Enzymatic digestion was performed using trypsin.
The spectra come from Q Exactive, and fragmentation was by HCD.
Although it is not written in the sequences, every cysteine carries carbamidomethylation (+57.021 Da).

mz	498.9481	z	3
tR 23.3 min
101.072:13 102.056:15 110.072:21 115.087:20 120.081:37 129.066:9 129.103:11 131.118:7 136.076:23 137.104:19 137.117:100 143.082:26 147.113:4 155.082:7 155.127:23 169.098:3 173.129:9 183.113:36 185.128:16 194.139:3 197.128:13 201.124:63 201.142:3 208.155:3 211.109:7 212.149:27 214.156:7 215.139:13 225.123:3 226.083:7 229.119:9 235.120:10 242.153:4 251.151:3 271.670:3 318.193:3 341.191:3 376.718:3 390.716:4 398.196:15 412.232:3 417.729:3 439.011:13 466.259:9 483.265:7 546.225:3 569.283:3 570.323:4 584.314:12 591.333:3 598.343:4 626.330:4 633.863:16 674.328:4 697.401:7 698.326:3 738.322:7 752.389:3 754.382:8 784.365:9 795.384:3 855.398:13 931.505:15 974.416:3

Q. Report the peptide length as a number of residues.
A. Residue count: 15.

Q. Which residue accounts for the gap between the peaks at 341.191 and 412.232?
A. A residue mass of 71.037, that of alanine (A), matches the observed gap of 71.041.

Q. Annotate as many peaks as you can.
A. y1-H2O = 137.117 | a2 = 201.124 | y2 = 212.149 | y1 = 155.127 | imm(H) = 110.072 | y13++ = 633.863 | y9 = 931.505 | a1 = 102.056 | y6 = 584.314 | b2 = 229.119 | y9++ = 466.259 | y7 = 697.401 | y5 = 483.265 | b2-H2O = 211.109 | y12++ = 598.343 | b8-H2O++ = 390.716 | y2-H2O = 194.139 | y8++ = 417.729 | y4 = 412.232 | y3 = 341.191

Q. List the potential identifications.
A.
1) EVAGAK(+8)PHITAAEGK(+8): near certain, 99%

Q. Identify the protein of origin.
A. MICOS complex subunit MIC60 (IMMT, Q16891, Homo sapiens), residues 316 to 330.

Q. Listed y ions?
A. y1, y2, y3, y4, y5, y6, y7, y8, y9, y12 and y13.

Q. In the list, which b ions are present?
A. b2.